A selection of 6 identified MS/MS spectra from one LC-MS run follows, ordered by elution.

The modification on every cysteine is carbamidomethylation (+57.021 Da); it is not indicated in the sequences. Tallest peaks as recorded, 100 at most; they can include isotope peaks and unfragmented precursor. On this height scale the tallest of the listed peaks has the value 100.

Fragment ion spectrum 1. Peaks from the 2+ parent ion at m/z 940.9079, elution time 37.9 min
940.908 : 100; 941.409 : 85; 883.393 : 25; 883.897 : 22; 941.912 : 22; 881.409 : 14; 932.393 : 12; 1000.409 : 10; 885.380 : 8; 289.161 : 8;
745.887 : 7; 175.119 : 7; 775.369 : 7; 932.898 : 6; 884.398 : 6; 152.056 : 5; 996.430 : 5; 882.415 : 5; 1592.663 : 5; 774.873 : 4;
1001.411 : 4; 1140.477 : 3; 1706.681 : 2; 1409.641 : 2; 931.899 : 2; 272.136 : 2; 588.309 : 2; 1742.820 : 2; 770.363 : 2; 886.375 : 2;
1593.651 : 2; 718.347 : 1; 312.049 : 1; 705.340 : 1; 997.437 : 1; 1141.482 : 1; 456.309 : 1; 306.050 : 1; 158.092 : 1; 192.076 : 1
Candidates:
- DGANQRQDDYGGSVENR - 90%
Modifications: none
Molecular formula: C73H113N27O32
Peak assignments: 175.119 = y1, 289.161 = y2, 718.347 = y7, 881.409 = y8, 996.430 = y9, 883.393 = y16++, 885.380 = b8, 1000.409 = b9, 1592.663 = b15, 1706.681 = b16, 158.092 = y1-NH3, 272.136 = y2-NH3, 931.899 = p-H2O++, 932.393 = p-NH3++, 940.908 = p++, 882.415 = y8 M+1, 883.897 = y16++ M+1, 884.398 = y16++ M+2, 932.898 = p-NH3++ M+1, 941.409 = p++ M+1, 941.912 = p++ M+2, 997.437 = y9 M+1, 1001.411 = b9 M+1

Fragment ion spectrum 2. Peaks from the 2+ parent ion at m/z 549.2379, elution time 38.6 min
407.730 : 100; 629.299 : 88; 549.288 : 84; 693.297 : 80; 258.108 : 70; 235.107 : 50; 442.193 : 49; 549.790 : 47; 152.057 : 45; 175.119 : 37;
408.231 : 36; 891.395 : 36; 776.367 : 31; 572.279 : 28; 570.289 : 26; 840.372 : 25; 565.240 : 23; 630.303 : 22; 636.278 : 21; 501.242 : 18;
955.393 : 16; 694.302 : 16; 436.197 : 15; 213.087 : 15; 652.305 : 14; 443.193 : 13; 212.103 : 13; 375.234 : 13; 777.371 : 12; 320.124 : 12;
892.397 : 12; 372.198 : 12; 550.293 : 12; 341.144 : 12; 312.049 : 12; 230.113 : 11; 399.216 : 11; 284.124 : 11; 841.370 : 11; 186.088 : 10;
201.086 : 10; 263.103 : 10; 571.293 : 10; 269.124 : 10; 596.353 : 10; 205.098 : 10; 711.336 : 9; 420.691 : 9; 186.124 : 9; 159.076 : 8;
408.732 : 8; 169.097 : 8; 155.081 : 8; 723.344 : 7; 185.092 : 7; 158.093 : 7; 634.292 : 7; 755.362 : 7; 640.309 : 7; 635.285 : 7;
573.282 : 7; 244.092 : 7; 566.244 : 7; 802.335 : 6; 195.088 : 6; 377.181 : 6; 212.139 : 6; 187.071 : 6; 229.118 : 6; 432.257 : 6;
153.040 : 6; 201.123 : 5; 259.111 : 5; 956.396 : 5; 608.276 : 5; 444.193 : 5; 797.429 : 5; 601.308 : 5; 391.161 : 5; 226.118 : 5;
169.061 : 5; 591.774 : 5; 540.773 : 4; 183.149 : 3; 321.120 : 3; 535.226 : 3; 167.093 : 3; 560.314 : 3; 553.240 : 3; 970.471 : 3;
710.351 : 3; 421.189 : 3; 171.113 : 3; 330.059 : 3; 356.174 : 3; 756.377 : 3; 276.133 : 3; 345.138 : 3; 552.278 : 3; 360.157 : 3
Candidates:
- AADFGAENM(ox)R - 99%
Modifications: oxidation on M9
Molecular formula: C44H68N14O17S
Peak assignments: 175.119 = y1, 436.197 = y3, 565.240 = y4, 636.278 = y5, 693.297 = y6, 840.372 = y7, 420.691 = y7++, 955.393 = y8, 258.108 = b3, 158.093 = y1-NH3, 372.198 = y3-CH4SO, 501.242 = y4-CH4SO, 572.279 = y5-CH4SO, 629.299 = y6-CH4SO, 776.367 = y7-CH4SO, 891.395 = y8-CH4SO, 230.113 = a3, 276.133 = int(FGA), 320.124 = int(DFG), 391.161 = int(ADFG), 259.111 = b3 M+1, 421.189 = y7++ M+1, 566.244 = y4 M+1, 573.282 = y5-CH4SO M+1, 630.303 = y6-CH4SO M+1, 694.302 = y6 M+1, 777.371 = y7-CH4SO M+1, 841.370 = y7 M+1, 892.397 = y8-CH4SO M+1, 956.396 = y8 M+1

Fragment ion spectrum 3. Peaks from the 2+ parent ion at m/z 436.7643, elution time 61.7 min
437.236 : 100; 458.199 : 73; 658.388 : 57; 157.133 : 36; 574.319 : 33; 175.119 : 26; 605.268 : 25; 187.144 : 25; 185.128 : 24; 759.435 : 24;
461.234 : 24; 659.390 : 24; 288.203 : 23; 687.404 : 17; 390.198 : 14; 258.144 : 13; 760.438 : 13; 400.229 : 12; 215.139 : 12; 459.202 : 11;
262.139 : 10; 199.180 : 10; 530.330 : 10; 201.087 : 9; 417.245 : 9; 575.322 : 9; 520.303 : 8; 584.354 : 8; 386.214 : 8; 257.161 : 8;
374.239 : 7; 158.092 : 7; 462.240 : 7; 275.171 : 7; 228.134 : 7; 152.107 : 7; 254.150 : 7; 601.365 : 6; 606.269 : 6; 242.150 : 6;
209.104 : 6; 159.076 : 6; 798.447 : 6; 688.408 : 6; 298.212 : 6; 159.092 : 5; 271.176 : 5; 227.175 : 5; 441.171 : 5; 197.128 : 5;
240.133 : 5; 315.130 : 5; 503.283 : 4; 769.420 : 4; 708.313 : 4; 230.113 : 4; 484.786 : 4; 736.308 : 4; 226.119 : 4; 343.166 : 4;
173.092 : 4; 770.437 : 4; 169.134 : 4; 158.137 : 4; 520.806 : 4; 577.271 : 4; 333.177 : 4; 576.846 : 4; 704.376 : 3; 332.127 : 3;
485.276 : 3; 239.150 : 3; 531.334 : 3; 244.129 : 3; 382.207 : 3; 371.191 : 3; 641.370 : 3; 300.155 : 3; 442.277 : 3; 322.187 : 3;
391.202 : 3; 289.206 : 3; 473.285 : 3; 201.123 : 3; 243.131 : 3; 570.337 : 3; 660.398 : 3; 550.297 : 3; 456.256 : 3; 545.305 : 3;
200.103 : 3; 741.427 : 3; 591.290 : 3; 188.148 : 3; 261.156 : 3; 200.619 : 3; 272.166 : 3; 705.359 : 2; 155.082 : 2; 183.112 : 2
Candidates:
- LTGAIELR - 99%
Modifications: none
Molecular formula: C38H69N11O12
Peak assignments: 175.119 = y1, 288.203 = y2, 417.245 = y3, 530.330 = y4, 601.365 = y5, 658.388 = y6, 759.435 = y7, 215.139 = b2, 158.092 = y1-NH3, 271.176 = y2-NH3, 741.427 = y7-H2O, 197.128 = b2-H2O, 254.150 = b3-H2O, 187.144 = a2, 230.113 = int(TGA), 242.150 = int(GAI), 371.191 = int(GAIE), 188.148 = a2 M+1, 289.206 = y2 M+1, 531.334 = y4 M+1, 659.390 = y6 M+1, 660.398 = y6 M+2, 760.438 = y7 M+1
Probably co-isolated: RGEDFMAEVQK (3+), giving 275.171 = y2, 374.239 = y3, 458.199 = b4, 503.283 = y4, 574.319 = y5, 605.268 = b5, 705.359 = y6, 736.308 = b6

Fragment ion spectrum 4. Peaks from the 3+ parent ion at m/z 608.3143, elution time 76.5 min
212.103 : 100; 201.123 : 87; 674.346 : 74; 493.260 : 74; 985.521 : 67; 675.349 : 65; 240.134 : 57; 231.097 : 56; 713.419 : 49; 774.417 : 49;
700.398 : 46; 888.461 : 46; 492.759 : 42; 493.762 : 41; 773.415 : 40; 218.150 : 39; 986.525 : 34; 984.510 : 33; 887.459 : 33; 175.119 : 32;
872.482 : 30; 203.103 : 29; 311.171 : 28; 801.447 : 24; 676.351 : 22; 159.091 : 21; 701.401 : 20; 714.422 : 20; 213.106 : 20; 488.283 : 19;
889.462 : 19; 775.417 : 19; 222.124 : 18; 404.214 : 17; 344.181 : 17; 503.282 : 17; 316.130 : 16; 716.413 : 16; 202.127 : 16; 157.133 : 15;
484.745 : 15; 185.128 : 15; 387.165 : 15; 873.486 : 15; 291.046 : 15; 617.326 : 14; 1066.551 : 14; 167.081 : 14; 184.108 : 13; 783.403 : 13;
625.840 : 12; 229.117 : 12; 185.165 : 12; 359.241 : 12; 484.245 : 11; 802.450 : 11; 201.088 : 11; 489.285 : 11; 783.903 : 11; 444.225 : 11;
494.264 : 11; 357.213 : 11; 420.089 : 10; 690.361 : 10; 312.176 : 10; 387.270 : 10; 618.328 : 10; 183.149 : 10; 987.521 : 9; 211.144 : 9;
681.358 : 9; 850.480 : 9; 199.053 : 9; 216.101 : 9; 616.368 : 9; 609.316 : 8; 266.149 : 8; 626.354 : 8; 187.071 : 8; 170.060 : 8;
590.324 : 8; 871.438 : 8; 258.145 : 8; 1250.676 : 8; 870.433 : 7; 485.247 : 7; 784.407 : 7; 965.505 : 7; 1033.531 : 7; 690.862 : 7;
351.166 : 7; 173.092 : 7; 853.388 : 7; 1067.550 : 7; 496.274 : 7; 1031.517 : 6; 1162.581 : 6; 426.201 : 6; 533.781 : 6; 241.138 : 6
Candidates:
- EKWEALTDHPLVGEAK - 99%
Modifications: none
Molecular formula: C82H127N21O26
Peak assignments: 218.150 = y2, 404.214 = y4, 503.282 = y5, 616.368 = y6, 713.419 = y7, 357.213 = y7++, 850.480 = y8, 965.505 = y9, 1066.551 = y10, 533.781 = y10++, 590.324 = y11++, 1250.676 = y12, 625.840 = y12++, 690.361 = y13++, 783.403 = y14++, 258.145 = b2, 444.225 = b3, 201.123 = y2-NH3, 617.326 = y12-NH3++, 681.358 = y13-H2O++, 240.134 = b2-H2O, 387.165 = int(WEA), 496.274 = int(PLVGE), 159.091 = imm. W, 202.127 = y2-NH3 M+1, 241.138 = b2-H2O M+1, 690.862 = y13++ M+1, 714.422 = y7 M+1, 783.903 = y14++ M+1, 784.407 = y14++ M+2, 1067.550 = y10 M+1
Probably co-isolated: DIPNVGEEALR (2+), giving 175.119 = y1, 229.117 = b2, 359.241 = y3, 488.283 = y4, 674.346 = y6, 773.415 = y7, 887.459 = y8, 984.510 = y9

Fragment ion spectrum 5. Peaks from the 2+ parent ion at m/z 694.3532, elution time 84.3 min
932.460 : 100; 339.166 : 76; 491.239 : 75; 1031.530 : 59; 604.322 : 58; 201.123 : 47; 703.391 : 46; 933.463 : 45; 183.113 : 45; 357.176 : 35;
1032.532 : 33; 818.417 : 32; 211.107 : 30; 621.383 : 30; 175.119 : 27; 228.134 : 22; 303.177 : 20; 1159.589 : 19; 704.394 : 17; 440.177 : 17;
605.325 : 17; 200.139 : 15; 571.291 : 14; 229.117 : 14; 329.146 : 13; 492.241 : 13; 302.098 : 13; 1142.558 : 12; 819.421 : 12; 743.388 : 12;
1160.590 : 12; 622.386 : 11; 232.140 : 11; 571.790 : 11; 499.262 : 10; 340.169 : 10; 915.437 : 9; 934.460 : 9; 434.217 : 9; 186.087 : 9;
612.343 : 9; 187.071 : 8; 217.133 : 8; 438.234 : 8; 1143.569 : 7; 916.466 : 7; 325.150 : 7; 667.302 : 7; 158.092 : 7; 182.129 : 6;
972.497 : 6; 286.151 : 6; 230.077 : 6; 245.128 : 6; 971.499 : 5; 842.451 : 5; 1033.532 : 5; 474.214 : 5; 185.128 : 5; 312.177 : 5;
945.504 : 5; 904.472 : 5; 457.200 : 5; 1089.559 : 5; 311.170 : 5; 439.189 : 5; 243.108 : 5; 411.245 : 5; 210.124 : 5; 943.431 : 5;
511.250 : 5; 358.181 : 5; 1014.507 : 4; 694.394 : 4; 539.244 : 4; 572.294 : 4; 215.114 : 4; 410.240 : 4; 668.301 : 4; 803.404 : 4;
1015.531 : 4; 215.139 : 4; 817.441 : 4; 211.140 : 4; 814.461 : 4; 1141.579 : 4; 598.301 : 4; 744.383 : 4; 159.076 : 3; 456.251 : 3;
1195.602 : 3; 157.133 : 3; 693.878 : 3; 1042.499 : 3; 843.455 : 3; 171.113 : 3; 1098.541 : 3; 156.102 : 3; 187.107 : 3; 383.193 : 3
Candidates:
- EVQVNDVIGMAGR - 99%
Modifications: none
Molecular formula: C57H98N18O20S
Peak assignments: 175.119 = y1, 232.140 = y2, 303.177 = y3, 434.217 = y4, 491.239 = y5, 604.322 = y6, 703.391 = y7, 818.417 = y8, 932.460 = y9, 1031.530 = y10, 1159.589 = y11, 229.117 = b2, 357.176 = b3, 158.092 = y1-NH3, 215.114 = y2-NH3, 286.151 = y3-NH3, 474.214 = y5-NH3, 915.437 = y9-NH3, 1014.507 = y10-NH3, 1141.579 = y11-H2O, 1142.558 = y11-NH3, 571.291 = y11-H2O++, 211.107 = b2-H2O, 339.166 = b3-H2O, 438.234 = b4-H2O, 667.302 = b6-H2O, 201.123 = a2, 171.113 = int(IG), 200.139 = int(VQ-CO), 228.134 = int(VQ), 230.077 = int(ND), 329.146 = int(VND), 457.200 = int(QVND), 340.169 = b3-H2O M+1, 358.181 = b3 M+1, 492.241 = y5 M+1, 571.790 = y11-H2O++ M+1, 572.294 = y11-H2O++ M+2, 605.325 = y6 M+1, 668.301 = b6-H2O M+1, 704.394 = y7 M+1, 819.421 = y8 M+1, 933.463 = y9 M+1, 934.460 = y9 M+2, 1032.532 = y10 M+1, 1033.532 = y10 M+2, 1143.569 = y11-NH3 M+1, 1160.590 = y11 M+1

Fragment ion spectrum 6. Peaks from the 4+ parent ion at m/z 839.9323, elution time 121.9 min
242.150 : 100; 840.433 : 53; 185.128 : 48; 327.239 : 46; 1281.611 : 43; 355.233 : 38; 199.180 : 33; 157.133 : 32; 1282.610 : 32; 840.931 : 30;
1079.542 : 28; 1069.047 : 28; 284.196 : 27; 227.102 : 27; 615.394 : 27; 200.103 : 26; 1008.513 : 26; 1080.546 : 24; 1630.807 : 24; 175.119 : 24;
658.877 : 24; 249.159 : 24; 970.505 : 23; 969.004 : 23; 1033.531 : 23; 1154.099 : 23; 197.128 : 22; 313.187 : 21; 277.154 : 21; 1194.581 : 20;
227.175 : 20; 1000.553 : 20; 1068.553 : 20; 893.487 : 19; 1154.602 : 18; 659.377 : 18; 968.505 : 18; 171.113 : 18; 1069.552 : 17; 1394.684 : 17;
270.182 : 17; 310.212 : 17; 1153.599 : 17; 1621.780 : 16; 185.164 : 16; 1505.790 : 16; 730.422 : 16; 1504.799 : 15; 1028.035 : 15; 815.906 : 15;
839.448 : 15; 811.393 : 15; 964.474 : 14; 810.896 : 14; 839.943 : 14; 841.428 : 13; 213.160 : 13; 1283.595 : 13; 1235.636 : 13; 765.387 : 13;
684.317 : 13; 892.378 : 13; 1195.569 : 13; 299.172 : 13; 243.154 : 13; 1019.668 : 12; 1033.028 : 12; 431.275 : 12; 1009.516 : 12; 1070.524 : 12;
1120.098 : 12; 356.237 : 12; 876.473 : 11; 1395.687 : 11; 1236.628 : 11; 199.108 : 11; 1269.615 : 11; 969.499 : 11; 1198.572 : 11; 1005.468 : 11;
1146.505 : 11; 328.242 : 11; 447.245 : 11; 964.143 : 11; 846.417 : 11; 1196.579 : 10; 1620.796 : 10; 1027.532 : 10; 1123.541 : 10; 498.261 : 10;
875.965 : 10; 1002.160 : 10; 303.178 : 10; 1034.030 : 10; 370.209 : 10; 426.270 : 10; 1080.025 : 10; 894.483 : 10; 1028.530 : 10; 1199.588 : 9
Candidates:
- LAGLLAQANLAYHTLDAPEISDADYDALKQR - 99%
Modifications: none
Molecular formula: C148H234N40O49
Peak assignments: 175.119 = y1, 303.178 = y2, 431.275 = y3, 615.394 = y5, 730.422 = y6, 893.487 = y7, 447.245 = y7++, 1008.513 = y8, 1079.542 = y9, 1194.581 = y10, 1281.611 = y11, 1394.684 = y12, 1620.796 = y14, 810.896 = y14++, 846.417 = y15++, 185.128 = b2, 242.150 = b3, 355.233 = b4, 1070.524 = y19-H2O++, 157.133 = a2, 327.239 = a4, 284.196 = int(GLL), 299.172 = int(ANL), 313.187 = int(LAQ), 370.209 = int(ANLA), 426.270 = int(LLAQ), 243.154 = b3 M+1, 328.242 = a4 M+1, 356.237 = b4 M+1, 811.393 = y14++ M+1, 894.483 = y7 M+1, 1009.516 = y8 M+1, 1080.546 = y9 M+1, 1282.610 = y11 M+1, 1395.687 = y12 M+1

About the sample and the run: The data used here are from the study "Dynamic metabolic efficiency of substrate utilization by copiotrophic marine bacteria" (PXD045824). Species listed for the study: Alteromonas macleodii and Ruegeria pomeroyi DSS-3. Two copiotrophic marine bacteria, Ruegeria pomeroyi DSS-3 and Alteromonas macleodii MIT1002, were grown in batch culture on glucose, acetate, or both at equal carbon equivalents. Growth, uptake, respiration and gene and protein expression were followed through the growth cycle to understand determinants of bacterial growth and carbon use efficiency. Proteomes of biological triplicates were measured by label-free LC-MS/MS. Conditions of this sample: strain: DSS-3; material: cells; medium: glucose + acetate. Proteins were proteolysed with trypsin. Data acquired on Orbitrap Fusion.